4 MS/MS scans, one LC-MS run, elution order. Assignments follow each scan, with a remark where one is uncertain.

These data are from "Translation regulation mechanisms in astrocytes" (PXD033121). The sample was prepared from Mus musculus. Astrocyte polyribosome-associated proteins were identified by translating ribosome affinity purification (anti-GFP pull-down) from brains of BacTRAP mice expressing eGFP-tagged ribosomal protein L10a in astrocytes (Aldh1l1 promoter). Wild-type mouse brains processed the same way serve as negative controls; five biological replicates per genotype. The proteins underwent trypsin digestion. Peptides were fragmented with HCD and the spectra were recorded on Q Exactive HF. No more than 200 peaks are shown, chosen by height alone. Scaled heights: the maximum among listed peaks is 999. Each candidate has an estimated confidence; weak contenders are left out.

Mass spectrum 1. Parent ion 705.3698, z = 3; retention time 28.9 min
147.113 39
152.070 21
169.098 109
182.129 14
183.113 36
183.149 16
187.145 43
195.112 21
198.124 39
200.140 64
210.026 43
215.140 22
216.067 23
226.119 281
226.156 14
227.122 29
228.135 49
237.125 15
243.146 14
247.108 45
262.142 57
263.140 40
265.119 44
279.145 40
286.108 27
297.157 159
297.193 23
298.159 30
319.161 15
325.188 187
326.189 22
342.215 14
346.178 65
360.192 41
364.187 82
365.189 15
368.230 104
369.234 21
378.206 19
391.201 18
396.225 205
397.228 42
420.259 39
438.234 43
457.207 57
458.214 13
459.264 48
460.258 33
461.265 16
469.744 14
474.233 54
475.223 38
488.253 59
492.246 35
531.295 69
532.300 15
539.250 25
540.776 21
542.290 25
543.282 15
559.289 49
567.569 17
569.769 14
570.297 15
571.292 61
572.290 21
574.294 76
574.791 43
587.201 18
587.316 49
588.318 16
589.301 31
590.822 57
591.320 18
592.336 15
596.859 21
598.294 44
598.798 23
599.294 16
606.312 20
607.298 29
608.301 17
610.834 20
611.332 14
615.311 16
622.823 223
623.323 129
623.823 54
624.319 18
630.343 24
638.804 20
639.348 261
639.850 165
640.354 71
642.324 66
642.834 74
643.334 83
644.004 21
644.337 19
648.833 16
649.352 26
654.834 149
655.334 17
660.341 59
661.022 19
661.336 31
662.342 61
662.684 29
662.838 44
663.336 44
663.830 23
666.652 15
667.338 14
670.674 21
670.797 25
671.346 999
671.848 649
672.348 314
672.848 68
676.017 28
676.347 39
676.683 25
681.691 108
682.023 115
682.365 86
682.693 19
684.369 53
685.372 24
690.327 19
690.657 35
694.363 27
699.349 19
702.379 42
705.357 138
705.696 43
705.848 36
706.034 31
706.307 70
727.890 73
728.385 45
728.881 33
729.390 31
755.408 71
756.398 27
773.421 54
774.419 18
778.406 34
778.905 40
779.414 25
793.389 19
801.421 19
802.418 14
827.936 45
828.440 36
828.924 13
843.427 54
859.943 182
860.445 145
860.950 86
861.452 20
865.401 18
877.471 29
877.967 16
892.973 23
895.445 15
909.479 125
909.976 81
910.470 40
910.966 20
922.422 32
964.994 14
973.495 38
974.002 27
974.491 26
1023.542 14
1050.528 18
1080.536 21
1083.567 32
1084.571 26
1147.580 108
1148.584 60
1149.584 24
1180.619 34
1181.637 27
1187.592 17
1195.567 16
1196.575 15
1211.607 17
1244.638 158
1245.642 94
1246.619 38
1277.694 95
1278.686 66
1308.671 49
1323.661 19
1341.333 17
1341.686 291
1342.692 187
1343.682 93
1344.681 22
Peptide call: APQVYTIPPPKE(cam)QM(ox)AKDK 0.45; else APQVYTIPPPKEQM(ox)AK(cam)DK 0.25
The site of the modification is ambiguous.
Measured neutral mass: 2113.088 Da
Peak annotations for the leading candidate:
- 147.113: y1
- 262.142: y2
- 1050.528: y8
- 1147.580: y9
- 574.294: y9++
- 1244.638: y10
- 622.823: y10++
- 1341.686: y11
- 671.346: y11++
- 727.890: y12++
- 778.406: y13++
- 859.943: y14++
- 909.479: y15++
- 681.691: y17+++
- 169.098: b2
- 297.157: b3
- 396.225: b4
- 559.289: b5
- 660.341: b6
- 773.421: b7
- 542.290: y9-CH4SO++
- 590.822: y10-CH4SO++
- 1277.694: y11-CH4SO
- 639.348: y11-CH4SO++
- 662.342: y11-H2O++
- 964.994: y16-NH3++
- 279.145: b3-H2O
- 642.324: b6-H2O
- 755.408: b7-H2O
- 756.398: b7-NH3
- 368.230: a4
- 531.295: a5
- 187.145: int(TI-CO)
- 195.112: int(PP)
- 198.124: int(PQ-CO)
- 200.140: int(AK)
- 215.140: int(TI)
- 226.119: int(PQ)
- 226.156: int(PK)
- 228.135: int(QV)
- 237.125: int(YT-CO)
- 247.108: int(YT-H2O)
- 263.140: int(VY)
- 265.119: int(YT)
- 325.188: int(PQV)
- 346.178: int(VYT-H2O)
- 360.192: int(YTI-H2O)
- 364.187: int(VYT)
- 378.206: int(YTI)
- 391.201: int(QVY)
- 420.259: int(PPPK)
- 488.253: int(PQVY)
- 492.246: int(QVYT)
- 589.301: int(PQVYT)
- 702.379: int(PQVYTI)
- 227.122: int(PQ) M+1
- 298.159: b3 M+1
- 326.189: int(PQV) M+1
- 365.189: int(VYT) M+1
- 369.234: a4 M+1
- 397.228: b4 M+1
- 532.300: a5 M+1
- 574.791: y9++ M+1
- 591.320: y10-CH4SO++ M+1
- 623.323: y10++ M+1
- 623.823: y10++ M+2
- 624.319: y10++ M+3
- 639.850: y11-CH4SO++ M+1
- 640.354: y11-CH4SO++ M+2
- 662.838: y11-H2O++ M+1
- 663.336: y11-H2O++ M+2
- 671.848: y11++ M+1
- 672.348: y11++ M+2
- 672.848: y11++ M+3
- 682.023: y17+++ M+1
- 774.419: b7 M+1
- 778.905: y13++ M+1
- 779.414: y13++ M+2
- 860.445: y14++ M+1
- 860.950: y14++ M+2
- 861.452: y14++ M+3
- 909.976: y15++ M+1
- 1148.584: y9 M+1
- 1149.584: y9 M+2
- 1245.642: y10 M+1
- 1342.692: y11 M+1

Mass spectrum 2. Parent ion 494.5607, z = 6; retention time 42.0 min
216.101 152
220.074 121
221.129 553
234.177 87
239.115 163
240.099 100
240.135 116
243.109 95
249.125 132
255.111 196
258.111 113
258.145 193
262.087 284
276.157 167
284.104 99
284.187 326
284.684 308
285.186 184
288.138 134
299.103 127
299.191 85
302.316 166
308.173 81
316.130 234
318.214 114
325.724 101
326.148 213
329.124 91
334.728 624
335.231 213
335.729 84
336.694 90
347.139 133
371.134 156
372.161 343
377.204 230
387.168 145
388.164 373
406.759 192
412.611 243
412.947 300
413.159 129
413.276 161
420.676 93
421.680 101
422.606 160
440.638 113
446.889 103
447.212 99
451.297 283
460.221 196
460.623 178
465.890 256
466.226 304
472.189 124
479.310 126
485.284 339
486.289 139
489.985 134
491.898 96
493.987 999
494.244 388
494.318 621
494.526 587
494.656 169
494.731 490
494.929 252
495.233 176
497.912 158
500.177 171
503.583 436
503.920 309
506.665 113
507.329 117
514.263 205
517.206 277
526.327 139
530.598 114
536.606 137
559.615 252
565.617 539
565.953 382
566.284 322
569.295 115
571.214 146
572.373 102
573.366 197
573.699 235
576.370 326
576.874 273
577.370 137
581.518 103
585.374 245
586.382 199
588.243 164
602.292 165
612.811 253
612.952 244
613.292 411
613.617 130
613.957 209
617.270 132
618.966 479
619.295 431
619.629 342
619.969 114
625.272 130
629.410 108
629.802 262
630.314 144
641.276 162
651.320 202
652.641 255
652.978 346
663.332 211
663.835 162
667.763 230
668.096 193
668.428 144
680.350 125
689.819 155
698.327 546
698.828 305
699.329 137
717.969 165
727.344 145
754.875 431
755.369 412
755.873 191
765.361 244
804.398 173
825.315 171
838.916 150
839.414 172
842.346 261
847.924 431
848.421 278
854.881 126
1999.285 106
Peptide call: SNWEAGNTFTC(cam)SVLHE(cam)GLHNHHTEK 0.35; else SNWEAGNTFTC(cam)SVLHEGLH(cam)NHHTEK 0.30; else SNWEAGNTFTC(cam)SVLH(cam)EGLHNHHTEK 0.05
The site of the modification is ambiguous.
Measured neutral mass: 2961.321 Da
Peak annotations for the leading candidate:
- 276.157: y2
- 377.204: y3
- 514.263: y4
- 651.320: y5
- 765.361: y6
- 629.802: y10++
- 698.327: y11++
- 465.890: y11+++
- 754.875: y12++
- 503.583: y12+++
- 804.398: y13++
- 536.606: y13+++
- 847.924: y14++
- 565.617: y14+++
- 618.966: y15+++
- 652.641: y16+++
- 388.164: b3
- 517.206: b4
- 588.243: b5
- 258.145: y2-H2O
- 249.125: y4-NH3++
- 689.819: y11-NH3++
- 838.916: y14-H2O++
- 839.414: y14-NH3++
- 371.134: b3-NH3
- 500.177: b4-NH3
- 571.214: b5-NH3
- 842.346: b8-H2O
- 240.099: int(EAG-H2O)
- 243.109: int(AGN)
- 258.111: int(EAG)
- 308.173: int(GLH)
- 347.139: int(C(cam)SV)
- 387.168: int(WEA)
- 460.221: int(C(cam)SVL)
- 466.226: y11+++ M+1
- 503.920: y12+++ M+1
- 565.953: y14+++ M+1
- 566.284: y14+++ M+2
- 619.295: y15+++ M+1
- 619.629: y15+++ M+2
- 619.969: y15+++ M+3
- 652.978: y16+++ M+1
- 698.828: y11++ M+1
- 699.329: y11++ M+2
- 848.421: y14++ M+1

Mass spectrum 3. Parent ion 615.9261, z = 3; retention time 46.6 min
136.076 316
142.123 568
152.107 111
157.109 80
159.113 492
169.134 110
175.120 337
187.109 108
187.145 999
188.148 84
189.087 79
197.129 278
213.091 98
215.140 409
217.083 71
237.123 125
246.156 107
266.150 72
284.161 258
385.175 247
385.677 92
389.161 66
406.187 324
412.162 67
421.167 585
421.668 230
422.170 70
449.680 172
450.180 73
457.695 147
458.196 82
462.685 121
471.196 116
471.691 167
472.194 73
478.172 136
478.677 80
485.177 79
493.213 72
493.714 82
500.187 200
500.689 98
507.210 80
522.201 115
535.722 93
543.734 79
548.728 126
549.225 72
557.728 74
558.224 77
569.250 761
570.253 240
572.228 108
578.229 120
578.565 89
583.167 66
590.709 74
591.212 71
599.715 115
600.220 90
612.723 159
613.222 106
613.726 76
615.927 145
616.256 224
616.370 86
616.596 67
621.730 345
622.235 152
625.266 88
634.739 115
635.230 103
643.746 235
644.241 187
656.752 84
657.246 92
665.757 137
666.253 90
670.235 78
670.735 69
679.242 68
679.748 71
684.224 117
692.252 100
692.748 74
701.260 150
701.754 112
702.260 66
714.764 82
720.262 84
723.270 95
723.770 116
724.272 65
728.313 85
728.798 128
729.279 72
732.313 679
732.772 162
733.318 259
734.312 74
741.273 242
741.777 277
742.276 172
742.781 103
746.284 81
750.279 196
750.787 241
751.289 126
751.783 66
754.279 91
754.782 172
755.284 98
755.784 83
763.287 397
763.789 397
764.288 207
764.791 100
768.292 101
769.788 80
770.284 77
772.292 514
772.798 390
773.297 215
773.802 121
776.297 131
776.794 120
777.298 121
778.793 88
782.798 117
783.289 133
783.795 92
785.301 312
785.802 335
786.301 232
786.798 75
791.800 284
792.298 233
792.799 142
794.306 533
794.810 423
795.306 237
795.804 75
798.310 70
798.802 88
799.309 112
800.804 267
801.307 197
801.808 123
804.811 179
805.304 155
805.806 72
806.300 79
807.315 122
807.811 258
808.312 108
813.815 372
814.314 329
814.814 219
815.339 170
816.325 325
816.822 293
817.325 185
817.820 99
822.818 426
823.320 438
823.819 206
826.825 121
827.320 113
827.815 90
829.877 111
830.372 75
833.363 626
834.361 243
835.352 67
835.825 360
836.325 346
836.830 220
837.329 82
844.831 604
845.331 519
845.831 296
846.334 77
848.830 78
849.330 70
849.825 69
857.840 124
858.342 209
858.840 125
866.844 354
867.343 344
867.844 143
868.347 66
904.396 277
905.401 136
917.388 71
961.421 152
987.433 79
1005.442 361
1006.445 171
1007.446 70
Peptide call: ITSVDTADTATYYC(cam)AR plus a calcium ion in place of two protons (+37.947 Da), site not determined 0.90
Protein match: Immunoglobulin heavy variable V8-12 (Ighv8-12, A0A0G2JDE1)
Protein positions: 103-118
Protein's organism: Mus musculus
Measured neutral mass: 1844.756 Da
Peak annotations:
- 175.120: y1
- 246.156: y2
- 406.187: y3
- 569.250: y4
- 732.313: y5
- 833.363: y6
- 904.396: y7
- 1005.442: y8
- 665.757: y11++
- 723.270: y12++
- 816.325: y14++
- 866.844: y15++
- 578.229: y15+++
- 215.140: b2
- 157.109: y1-H2O
- 389.161: y3-NH3
- 987.433: y8-H2O
- 656.752: y11-H2O++
- 657.246: y11-NH3++
- 714.764: y12-NH3++
- 807.315: y14-H2O++
- 807.811: y14-NH3++
- 857.840: y15-H2O++
- 197.129: b2-H2O
- 284.161: b3-H2O
- 187.145: a2
- 615.927: prec+++
- 136.076: imm(Y)
- 188.148: a2 M+1
- 570.253: y4 M+1
- 578.565: y15+++ M+1
- 616.256: prec+++ M+1
- 616.596: prec+++ M+2
- 666.253: y11++ M+1
- 723.770: y12++ M+1
- 724.272: y12++ M+2
- 733.318: y5 M+1
- 808.312: y14-NH3++ M+1
- 816.822: y14++ M+1
- 817.325: y14++ M+2
- 817.820: y14++ M+3
- 834.361: y6 M+1
- 858.342: y15-H2O++ M+1
- 858.840: y15-H2O++ M+2
- 867.343: y15++ M+1
- 867.844: y15++ M+2
- 868.347: y15++ M+3
- 905.401: y7 M+1
- 1006.445: y8 M+1
- 1007.446: y8 M+2

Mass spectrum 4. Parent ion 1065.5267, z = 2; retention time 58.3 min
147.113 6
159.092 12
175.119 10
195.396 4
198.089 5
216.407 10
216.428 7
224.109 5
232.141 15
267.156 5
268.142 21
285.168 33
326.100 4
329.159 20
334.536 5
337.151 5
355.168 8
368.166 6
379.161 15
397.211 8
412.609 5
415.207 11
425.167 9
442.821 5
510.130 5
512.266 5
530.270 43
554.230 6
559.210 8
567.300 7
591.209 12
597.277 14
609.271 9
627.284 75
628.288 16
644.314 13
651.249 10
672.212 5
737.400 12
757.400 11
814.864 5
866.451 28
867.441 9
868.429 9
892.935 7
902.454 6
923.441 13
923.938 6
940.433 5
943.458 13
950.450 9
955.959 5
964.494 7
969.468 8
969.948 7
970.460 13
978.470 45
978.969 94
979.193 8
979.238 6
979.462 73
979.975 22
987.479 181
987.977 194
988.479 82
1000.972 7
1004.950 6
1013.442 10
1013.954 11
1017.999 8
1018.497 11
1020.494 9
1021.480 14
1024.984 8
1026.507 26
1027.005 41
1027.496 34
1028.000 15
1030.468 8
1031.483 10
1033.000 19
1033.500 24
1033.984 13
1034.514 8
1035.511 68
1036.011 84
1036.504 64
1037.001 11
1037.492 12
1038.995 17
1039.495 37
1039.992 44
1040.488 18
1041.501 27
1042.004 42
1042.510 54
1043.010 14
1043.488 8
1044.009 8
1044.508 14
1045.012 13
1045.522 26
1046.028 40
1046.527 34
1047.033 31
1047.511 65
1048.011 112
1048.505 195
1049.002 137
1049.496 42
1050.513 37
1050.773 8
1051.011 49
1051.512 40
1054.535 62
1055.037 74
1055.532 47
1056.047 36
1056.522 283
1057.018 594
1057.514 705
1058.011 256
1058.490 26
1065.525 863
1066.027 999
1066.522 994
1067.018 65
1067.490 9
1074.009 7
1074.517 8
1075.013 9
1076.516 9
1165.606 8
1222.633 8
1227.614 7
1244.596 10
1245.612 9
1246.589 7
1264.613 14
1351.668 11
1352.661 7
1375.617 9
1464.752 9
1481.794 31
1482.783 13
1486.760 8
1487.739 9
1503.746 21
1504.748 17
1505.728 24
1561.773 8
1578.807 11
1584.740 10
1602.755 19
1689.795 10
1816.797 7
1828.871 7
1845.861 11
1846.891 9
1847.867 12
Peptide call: QRPGQGLEWIGEINPSNGR and a sodium ion in place of a proton (+21.982 Da), position not fixed by the fragments 0.90
Measured neutral mass: 2129.039 Da
Peak annotations:
- 175.119: y1
- 232.141: y2
- 530.270: y5
- 644.314: y6
- 757.400: y7
- 1264.613: y11
- 1845.861: y17
- 923.441: y17++
- 285.168: b2
- 567.300: b5
- 737.400: b7
- 866.451: b8
- 1165.606: b10
- 1222.633: b11
- 1486.760: b13
- 892.935: b16++
- 978.470: b18++
- 329.159: y3-NH3
- 415.207: y4-H2O
- 512.266: y5-H2O
- 627.284: y6-NH3
- 1246.589: y11-H2O
- 1375.617: y12-H2O
- 1828.871: y17-NH3
- 267.156: b2-H2O
- 268.142: b2-NH3
- 1035.511: b9-NH3
- 969.468: b18-H2O++
- 969.948: b18-NH3++
- 1056.522: prec-H2O++
- 1057.018: prec-NH3++
- 1065.525: prec++
- 379.161: int(E(na)IN)
- 159.092: imm(W)
- 628.288: y6-NH3 M+1
- 923.938: y17++ M+1
- 978.969: b18++ M+1
- 1057.514: prec-NH3++ M+1
- 1058.011: prec-NH3++ M+2
- 1066.027: prec++ M+1
- 1066.522: prec++ M+2
- 1067.018: prec++ M+3